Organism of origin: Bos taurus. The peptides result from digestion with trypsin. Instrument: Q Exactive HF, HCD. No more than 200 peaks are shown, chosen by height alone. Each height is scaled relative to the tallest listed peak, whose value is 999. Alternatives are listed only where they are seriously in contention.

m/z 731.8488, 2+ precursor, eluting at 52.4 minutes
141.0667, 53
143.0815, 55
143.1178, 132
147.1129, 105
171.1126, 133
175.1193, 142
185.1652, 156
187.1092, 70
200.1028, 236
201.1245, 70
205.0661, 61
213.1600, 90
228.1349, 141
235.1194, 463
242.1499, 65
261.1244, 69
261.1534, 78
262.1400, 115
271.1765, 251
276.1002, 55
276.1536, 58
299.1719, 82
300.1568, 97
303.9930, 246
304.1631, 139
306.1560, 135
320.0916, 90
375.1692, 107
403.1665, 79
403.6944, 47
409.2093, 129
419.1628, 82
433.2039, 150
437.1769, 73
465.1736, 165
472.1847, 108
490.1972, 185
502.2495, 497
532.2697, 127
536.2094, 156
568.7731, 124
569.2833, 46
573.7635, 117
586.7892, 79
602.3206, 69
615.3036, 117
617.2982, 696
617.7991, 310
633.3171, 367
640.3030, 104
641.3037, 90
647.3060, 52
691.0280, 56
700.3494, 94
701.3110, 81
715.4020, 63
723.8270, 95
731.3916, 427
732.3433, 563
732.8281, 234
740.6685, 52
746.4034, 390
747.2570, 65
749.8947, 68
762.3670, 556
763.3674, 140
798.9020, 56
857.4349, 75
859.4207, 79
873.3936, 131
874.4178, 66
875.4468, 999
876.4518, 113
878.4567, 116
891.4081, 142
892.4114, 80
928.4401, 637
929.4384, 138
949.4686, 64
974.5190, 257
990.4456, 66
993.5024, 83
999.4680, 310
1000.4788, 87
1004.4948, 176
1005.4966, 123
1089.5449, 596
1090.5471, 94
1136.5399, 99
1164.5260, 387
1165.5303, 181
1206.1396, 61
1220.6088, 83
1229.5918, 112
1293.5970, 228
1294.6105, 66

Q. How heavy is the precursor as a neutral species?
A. Evaluating 2 × (m/z − 1.00728) gives 1461.683 Da.

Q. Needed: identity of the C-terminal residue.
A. Lysine (K).

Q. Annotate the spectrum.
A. y1 147.11, y2 276.15, y4 502.25, y6 762.37, y7 891.41, y8 1004.49, y9 1164.53, b2 143.08, b3 200.10, b4 299.17, y5-18 647.31, y7-18 873.39, y9-18^2 573.76, a4 271.18, y6 iso1 763.37, y7 iso1 892.41, y8 iso1 1005.50, y9 iso1 1165.53

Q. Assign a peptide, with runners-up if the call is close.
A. AAGVC[Carbamidomethyl]LEPYPEEK (confidence 0.99)
Probable second peptide in the scan: VAGM[Oxidation]DVELTVEER (2+), giving b2 171.11, y1 175.12, b3 228.13, y2 304.16, b4 375.17, y3 433.20, b5 490.20, y4 532.27, y5 633.32, y6 746.40, y7 875.45, y8 974.52, y9 1089.54, y11 1293.60